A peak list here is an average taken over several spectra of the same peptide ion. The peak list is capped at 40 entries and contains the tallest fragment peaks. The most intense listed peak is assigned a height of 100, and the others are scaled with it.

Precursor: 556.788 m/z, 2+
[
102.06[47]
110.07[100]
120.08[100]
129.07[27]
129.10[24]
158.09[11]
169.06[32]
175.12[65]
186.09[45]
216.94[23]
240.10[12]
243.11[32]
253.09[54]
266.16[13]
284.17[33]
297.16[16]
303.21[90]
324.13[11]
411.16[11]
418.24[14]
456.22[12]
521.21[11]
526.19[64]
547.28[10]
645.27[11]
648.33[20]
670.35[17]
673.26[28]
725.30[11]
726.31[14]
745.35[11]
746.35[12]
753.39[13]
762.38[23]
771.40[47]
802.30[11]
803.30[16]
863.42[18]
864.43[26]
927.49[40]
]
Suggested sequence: GQGVTLTGDHK
Est. probability: 99%
Runners-up: none close
Chemical formula: C46H77N15O17
Share of listed intensity explained: 37%
Bonds covered: 6 of 10
Order taken from the database: G1-Q2, L6-T7, G8-D9, H10-K11
Fragment matches: 110.07 Imm-H, 129.10 y1-H2O, 158.09 a2, 169.06 b2-NH3, 186.09 b2, 243.11 b3, 266.16 y2-H2O, 284.17 y2, 411.16 int. TGDH, 456.22 y4, 670.35 y6, 753.39 y7-H2O, 771.40 y7, 927.49 y9

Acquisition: Sample species: Escherichia coli. The fragments were produced by HCD.